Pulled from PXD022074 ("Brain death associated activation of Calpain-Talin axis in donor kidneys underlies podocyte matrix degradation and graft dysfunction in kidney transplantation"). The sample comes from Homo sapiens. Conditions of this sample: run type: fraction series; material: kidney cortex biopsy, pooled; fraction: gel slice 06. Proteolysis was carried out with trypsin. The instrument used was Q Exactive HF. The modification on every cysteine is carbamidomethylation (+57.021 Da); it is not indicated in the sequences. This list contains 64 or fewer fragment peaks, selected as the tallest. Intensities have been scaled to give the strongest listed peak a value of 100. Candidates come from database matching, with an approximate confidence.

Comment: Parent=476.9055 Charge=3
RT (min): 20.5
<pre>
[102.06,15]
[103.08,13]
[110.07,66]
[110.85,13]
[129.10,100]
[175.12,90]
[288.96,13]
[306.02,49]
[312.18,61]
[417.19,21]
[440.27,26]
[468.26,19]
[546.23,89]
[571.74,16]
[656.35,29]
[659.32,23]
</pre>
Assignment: RMEELNSEKHR [99%]
Mods: none
Chemical formula: C57H97N21O20S
Calculated mass: 1427.6939 Da
Bonds covered: 7 of 10
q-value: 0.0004
Species: Homo sapiens
Observed mass: 1427.695 Da
Order taken from the database: R1-E3, S7-E8
Ions assigned:
<pre>
[102.06,15] (imm(E))
[103.08,13] (?)
[110.07,66] (imm(H))
[110.85,13] (?)
[129.10,100] (?)
[175.12,90] (y1+)
[288.96,13] (?)
[306.02,49] (?)
[312.18,61] (y2+)
[417.19,21] (b3+)
[440.27,26] (y3+)
[468.26,19] (?)
[546.23,89] (b4+)
[571.74,16] (?)
[656.35,29] (y5+)
[659.32,23] (b5+)
</pre>